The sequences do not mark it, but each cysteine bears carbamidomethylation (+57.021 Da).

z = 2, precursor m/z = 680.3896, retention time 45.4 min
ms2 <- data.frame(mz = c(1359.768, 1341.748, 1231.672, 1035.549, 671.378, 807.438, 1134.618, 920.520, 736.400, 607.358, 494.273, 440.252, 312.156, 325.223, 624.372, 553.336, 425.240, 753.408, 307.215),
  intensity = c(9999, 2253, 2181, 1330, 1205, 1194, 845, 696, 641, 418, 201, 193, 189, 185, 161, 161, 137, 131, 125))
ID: KPVDLAEIFTAR
ID confidence: 0.99
Modifications: none
Monoisotopic mass: 1358.7558 Da
Intensity explained: 89%
Bonds covered: 8 of 11
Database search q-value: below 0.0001
Explained peaks:
p: 1359.768
y11: 1231.672
y9: 1035.549
p-H2O^2: 671.378
y7: 807.438
y10: 1134.618
y8: 920.520
y6: 736.400
y5: 607.358
y4: 494.273
b4: 440.252
int. PVD: 312.156
b3: 325.223
b6: 624.372
b5: 553.336
b8-NH3^2: 425.240
b3-H2O: 307.215

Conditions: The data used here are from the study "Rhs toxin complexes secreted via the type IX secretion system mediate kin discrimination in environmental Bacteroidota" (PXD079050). The biological source of the sample is Chryseobacterium nematophagum. Conditions of this sample: material: culture supernatant (secreted proteins); time: overnight culture; extract: TCA precipitation. The proteins were cleaved with trypsin. Measurements were performed with timsTOF HT as the instrument.